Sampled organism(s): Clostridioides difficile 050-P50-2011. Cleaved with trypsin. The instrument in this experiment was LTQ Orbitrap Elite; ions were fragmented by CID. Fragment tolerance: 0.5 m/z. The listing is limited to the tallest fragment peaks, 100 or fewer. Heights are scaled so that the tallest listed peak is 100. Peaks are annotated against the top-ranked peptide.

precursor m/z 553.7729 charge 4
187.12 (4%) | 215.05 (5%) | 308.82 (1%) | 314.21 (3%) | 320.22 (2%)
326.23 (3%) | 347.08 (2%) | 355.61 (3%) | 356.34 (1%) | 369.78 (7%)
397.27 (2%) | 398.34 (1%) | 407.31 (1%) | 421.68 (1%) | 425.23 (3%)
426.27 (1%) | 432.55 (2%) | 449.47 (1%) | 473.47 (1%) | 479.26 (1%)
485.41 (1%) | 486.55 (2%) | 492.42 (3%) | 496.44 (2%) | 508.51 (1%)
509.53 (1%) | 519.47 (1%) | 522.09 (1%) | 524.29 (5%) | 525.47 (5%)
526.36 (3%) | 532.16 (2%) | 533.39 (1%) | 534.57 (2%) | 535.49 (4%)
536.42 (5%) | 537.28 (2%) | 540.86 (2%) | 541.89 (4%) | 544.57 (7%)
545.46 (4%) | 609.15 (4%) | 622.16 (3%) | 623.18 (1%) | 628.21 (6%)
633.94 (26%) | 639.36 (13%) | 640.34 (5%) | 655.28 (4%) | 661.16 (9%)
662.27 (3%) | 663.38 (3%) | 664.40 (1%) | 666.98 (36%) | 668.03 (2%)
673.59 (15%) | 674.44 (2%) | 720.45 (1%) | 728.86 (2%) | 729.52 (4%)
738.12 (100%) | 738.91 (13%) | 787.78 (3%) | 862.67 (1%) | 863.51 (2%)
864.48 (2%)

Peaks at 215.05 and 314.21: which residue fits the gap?
The two peaks differ by 99.16; this matches valine (V), residue mass 99.07.

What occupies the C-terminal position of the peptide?
Residue: lysine (K).

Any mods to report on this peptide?
No, none.

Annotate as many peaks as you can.
- 187.12: a2
- 215.05: b2
- 314.21: b3
- 633.94: y16+++
- 639.36: b6
- 640.34: b6 isotope
- 661.16: y17-NH3+++ or y17-H2O+++
- 666.98: y17+++
- 673.59: y11++
- 738.12: y12++

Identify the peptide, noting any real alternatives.
DVVPNNVEENNEQDKVEIK
Posterior probability: 99%

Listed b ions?
b2, b3 and b6.

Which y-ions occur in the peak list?
y11, y12, y16 and y17.

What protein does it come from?
Sporulation protein (SAMEA1402366_02690, A0AB74R5R1), residues 193 to 211 (other genes whose proteins hold it: 4).